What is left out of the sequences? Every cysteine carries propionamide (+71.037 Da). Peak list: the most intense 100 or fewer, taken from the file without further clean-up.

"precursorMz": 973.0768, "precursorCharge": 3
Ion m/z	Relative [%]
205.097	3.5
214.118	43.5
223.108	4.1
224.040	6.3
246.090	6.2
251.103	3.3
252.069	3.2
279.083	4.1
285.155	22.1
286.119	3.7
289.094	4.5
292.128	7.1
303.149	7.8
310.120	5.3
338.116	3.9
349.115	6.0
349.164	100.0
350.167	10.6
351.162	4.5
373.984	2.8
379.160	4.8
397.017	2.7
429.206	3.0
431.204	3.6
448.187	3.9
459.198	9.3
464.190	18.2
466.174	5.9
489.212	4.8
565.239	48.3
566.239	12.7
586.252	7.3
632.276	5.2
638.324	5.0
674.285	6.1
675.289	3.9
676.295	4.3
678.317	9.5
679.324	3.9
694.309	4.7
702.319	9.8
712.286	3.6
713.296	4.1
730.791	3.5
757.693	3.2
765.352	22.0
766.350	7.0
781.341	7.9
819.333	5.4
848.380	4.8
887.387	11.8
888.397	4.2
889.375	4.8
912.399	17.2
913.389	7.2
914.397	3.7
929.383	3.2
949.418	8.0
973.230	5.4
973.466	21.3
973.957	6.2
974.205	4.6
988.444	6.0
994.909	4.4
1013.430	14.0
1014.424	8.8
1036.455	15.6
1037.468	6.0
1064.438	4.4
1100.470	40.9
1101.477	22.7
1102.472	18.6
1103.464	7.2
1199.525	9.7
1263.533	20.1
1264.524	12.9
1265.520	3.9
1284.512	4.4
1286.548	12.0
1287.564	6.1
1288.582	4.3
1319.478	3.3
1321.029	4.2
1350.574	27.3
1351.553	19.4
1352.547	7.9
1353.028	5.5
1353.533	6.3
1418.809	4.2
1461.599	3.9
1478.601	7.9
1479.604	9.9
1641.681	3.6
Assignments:
m/z 349.164: y2 +CR
m/z 464.190: y3 +D
m/z 565.239: y4 +T
m/z 678.317: y5 +I
m/z 765.352: y6 +S
m/z 912.399: y7 +M[+15.9949]
m/z 1013.430: y8 +T
m/z 1100.470: y9 +S
m/z 1263.533: y10 +Y
m/z 632.276: y10++
m/z 1350.574: y11 +S
m/z 1478.601: y12 +Q
m/z 1641.681: y13 +Y
m/z 214.118: b2 +NV
m/z 285.155: b3 +A
m/z 459.198: b4 +C
m/z 702.319: b6 +KN[+0.9840]
m/z 887.387: b8 +GQ
m/z 988.444: b9 +T
m/z 448.187: y7-NH3++
m/z 1199.525: y10-CH4SO
m/z 1461.599: y12-NH3
m/z 819.333: b14-NH3++
m/z 994.909: b17-NH3++
m/z 431.204: a4
m/z 223.108: int(SY-CO)
m/z 246.090: int(AC)
m/z 251.103: int(SY)
m/z 289.094: int(NC)
m/z 292.128: int(YQ)
m/z 303.149: int(CK)
m/z 310.120: int(CY-CO)
m/z 338.116: int(CY)
m/z 379.160: int(YQS)
m/z 429.206: int(KN[+0.9840]GQ)
m/z 466.174: int(CYQ)
m/z 489.212: int(ACKN[+0.9840])
m/z 350.167: y2 iso1
m/z 566.239: y4 iso1
m/z 679.324: y5 iso1
m/z 766.350: y6 iso1
m/z 888.397: b8 iso1
m/z 1101.477: y9 iso1
m/z 1102.472: y9 iso2
m/z 1479.604: y12 iso1
Candidates:
- NVACKN[+0.9840]GQTNCYQSYSTM[+15.9949]SITDCR [80%]
Observed mass: 2916.209 Da

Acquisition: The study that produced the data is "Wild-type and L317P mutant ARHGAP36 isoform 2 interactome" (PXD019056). The sample under study is from Mus musculus. Experimental condition: strain: NIH-3T3; material: fibroblast cells; treatment: retroviral transduction of ARHGAP36-LAP; time: 24 hours after transduction; medium: DMEM with 10% calf serum; extract: LAP tandem affinity purification (anti-GFP and S-protein beads), on-bead digest. The peptides result from digestion with trypsin.